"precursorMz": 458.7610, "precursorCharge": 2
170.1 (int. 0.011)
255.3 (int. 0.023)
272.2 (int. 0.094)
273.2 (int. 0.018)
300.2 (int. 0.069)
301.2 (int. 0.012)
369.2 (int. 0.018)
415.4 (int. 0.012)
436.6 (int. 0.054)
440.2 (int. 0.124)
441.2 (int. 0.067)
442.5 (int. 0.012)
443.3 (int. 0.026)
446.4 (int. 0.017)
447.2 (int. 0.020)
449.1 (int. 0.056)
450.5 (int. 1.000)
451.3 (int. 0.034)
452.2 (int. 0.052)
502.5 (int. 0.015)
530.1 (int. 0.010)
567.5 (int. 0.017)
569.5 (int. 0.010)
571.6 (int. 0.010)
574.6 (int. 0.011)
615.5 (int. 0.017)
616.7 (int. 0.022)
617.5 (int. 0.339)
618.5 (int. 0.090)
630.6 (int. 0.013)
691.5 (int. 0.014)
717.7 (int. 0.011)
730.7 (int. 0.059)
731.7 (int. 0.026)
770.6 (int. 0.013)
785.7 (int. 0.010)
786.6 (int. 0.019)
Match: WIDILEK
Reliability: 0.85
Mods: none; Intensity explained: 28%; Bonds covered: 2 of 6; Source protein: 1,4-alpha-glucan branching enzyme (SELMODRAFT_437348, D8QQC2); Location: 564-570; Taxon: Selaginella moellendorffii; Order taken from the database: D3-K7
Matched peaks:
170.1 (int. 0.011) "n/a"
255.3 (int. 0.023) "n/a"
272.2 (int. 0.094) "a2"
273.2 (int. 0.018) "n/a"
300.2 (int. 0.069) "b2"
301.2 (int. 0.012) "n/a"
369.2 (int. 0.018) "n/a"
415.4 (int. 0.012) "n/a"
436.6 (int. 0.054) "n/a"
440.2 (int. 0.124) "n/a"
441.2 (int. 0.067) "n/a"
442.5 (int. 0.012) "n/a"
443.3 (int. 0.026) "n/a"
446.4 (int. 0.017) "n/a"
447.2 (int. 0.020) "n/a"
449.1 (int. 0.056) "n/a"
450.5 (int. 1.000) "n/a"
451.3 (int. 0.034) "n/a"
452.2 (int. 0.052) "n/a"
502.5 (int. 0.015) "n/a"
530.1 (int. 0.010) "n/a"
567.5 (int. 0.017) "n/a"
569.5 (int. 0.010) "n/a"
571.6 (int. 0.010) "n/a"
574.6 (int. 0.011) "n/a"
615.5 (int. 0.017) "n/a"
616.7 (int. 0.022) "n/a"
617.5 (int. 0.339) "y5"
618.5 (int. 0.090) "y5 13C"
630.6 (int. 0.013) "n/a"
691.5 (int. 0.014) "n/a"
717.7 (int. 0.011) "n/a"
730.7 (int. 0.059) "y6"
731.7 (int. 0.026) "y6 13C"
770.6 (int. 0.013) "n/a"
785.7 (int. 0.010) "n/a"
786.6 (int. 0.019) "n/a"

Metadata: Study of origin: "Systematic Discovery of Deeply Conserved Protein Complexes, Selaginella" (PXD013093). The sample was obtained from Selaginella moellendorffii. Recorded for this sample: run type: fraction series; material: green tissue; extract: native protein extract, size exclusion chromatography; fraction: SEC fraction 20. The digest was prepared with trypsin. Measurements were performed with Orbitrap Fusion Lumos as the instrument. MS2 resolution: low (0.5 m/z tolerance).